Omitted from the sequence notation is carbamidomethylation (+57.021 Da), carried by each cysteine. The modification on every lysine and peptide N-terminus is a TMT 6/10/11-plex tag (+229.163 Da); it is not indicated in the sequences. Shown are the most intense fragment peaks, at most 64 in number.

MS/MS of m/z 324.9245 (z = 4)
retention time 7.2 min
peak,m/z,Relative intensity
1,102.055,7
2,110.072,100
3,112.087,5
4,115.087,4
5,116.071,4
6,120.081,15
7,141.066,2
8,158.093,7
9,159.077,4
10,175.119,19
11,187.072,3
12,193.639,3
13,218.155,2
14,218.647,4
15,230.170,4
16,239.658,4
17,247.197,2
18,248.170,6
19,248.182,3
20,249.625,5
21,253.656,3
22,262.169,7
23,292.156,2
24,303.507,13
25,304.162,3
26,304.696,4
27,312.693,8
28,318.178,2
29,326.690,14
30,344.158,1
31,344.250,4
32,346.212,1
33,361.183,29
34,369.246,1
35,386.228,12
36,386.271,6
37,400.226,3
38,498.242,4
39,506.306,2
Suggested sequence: RHEFHGER (confidence 0.99)
Elemental formula: C53[13C]4H86N19[15N]O15
Calculated mass: 1295.6686 Da
Precursor error: +0.2 ppm
Cleavages seen: 7 of 7
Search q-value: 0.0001
Source protein: Septin-10 (SEPTIN10, Q9P0V9)
Organism: Homo sapiens
Order taken from the database: none
Ion assignments: 110.072 -> H immonium, 361.183 -> y3, 175.119 -> y1, 120.081 -> F immonium, 326.690 -> b3++, 158.093 -> y1-NH3, 262.169 -> b2++, 102.055 -> E immonium, 386.271 -> b1, 249.625 -> y4++, 112.087 -> R-NH3 immonium, 159.077 -> GE-CO internal, 230.170 -> whole tag, 498.242 -> y4, 304.162 -> y2, 187.072 -> GE internal, 193.639 -> b1++, 400.226 -> b4++, 253.656 -> b2-NH3++, 318.178 -> b3-NH3++, 506.306 -> b2-NH3, 344.158 -> y3-NH3

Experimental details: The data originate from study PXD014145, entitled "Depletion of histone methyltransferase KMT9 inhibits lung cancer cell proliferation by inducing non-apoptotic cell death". The sample analysed here came from Homo sapiens. Conditions of this sample: strain: A549; material: cells; time: 3 days after transfection; medium: DMEM with 10% fetal calf serum; mixed conditions: siControl and siKMT9alpha knock-down, 4 replicates each. Enzyme used for proteolysis: trypsin. Precursors were fragmented using HCD; instrument: Q Exactive.